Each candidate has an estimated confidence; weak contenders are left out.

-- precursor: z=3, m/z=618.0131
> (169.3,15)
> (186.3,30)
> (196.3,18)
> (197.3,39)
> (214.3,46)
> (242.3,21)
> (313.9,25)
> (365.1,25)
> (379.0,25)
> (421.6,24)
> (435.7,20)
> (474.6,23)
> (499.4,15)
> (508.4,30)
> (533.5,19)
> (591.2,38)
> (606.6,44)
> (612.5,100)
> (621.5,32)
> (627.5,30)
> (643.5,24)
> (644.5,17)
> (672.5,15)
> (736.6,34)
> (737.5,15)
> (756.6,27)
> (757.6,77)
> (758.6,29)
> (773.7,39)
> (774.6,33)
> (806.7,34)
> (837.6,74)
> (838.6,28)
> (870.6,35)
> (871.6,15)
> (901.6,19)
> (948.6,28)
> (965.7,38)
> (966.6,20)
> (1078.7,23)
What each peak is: 508.4 y4, 621.5 y5, 736.6 y6, 837.6 y7, 965.7 y8, 1078.7 y9, 242.3 b2, 948.6 y8-NH3, 474.6 y8-H2O^2, 643.5 b5-H2O, 756.6 b6-H2O, 757.6 b6-NH3, 499.4 b8-H2O^2, 214.3 a2, 612.5 precursor-H2O^3, 737.5 y6 iso1, 758.6 b6-NH3 iso1, 838.6 y7 iso1, 966.6 y8 iso1
Ranked matches: {"QLSFK[+57.0215]IIQTDLTM[+15.9949]LK": "65%"}
Observed mass: 1851.017 Da

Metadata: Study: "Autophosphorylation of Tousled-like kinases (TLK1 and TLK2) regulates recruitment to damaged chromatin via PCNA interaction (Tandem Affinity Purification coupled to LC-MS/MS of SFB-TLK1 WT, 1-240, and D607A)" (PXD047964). This sample is of Homo sapiens origin. Sample details: strain: HEK293T; material: cells; treatment: tandem affinity purification with SFB-TLK1 bait; extract: streptavidin and S-protein affinity purified complexes. Proteolysis was carried out with trypsin. Tandem mass spectra were obtained on Orbitrap Fusion Lumos. Fragment tolerance: 0.5 m/z.